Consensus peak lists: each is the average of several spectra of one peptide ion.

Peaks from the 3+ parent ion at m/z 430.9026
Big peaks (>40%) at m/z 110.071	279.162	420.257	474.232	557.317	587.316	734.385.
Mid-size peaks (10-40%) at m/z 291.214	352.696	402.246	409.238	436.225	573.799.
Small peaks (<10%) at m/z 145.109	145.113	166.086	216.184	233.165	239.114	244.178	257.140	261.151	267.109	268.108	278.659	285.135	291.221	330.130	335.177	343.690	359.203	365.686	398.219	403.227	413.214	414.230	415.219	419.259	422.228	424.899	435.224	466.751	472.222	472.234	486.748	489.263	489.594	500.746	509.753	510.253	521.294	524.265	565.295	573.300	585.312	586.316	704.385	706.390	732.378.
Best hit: [+144.1021]-VDDIFHEK[+144.1021] (99%)
Modified residues: an iTRAQ 4-plex tag on the N-terminus and an iTRAQ 4-plex tag on K8
Molecular formula: C53[13C]6H91N13[15N]2O17
Monoisotopic mass: 1289.6859 Da
Explained intensity: 89%
Assignments: 291.214 y1 | 420.257 y2 | 557.317 y3 | 279.162 y3++ | 704.385 y4 | 352.696 y4++ | 409.238 y5++ | 466.751 y6++ | 524.265 y7++ | 244.178 b1 | 359.203 b2 | 474.232 b3 | 587.316 b4 | 734.385 b5 | 436.225 b6++ | 500.746 b7++ | 402.246 y2-H2O | 403.227 y2-NH3 | 343.690 y4-H2O++ | 216.184 a1 | 706.390 a5 | 424.899 precursor-H2O+++ | 239.114 internal HE-CO | 257.140 internal FH-CO | 267.109 internal HE | 285.135 internal FH | 398.219 internal IFH | 110.071 Imm-H | 145.109 whole tag

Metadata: Species of origin: Plasmodium falciparum. Fragmentation = HCD.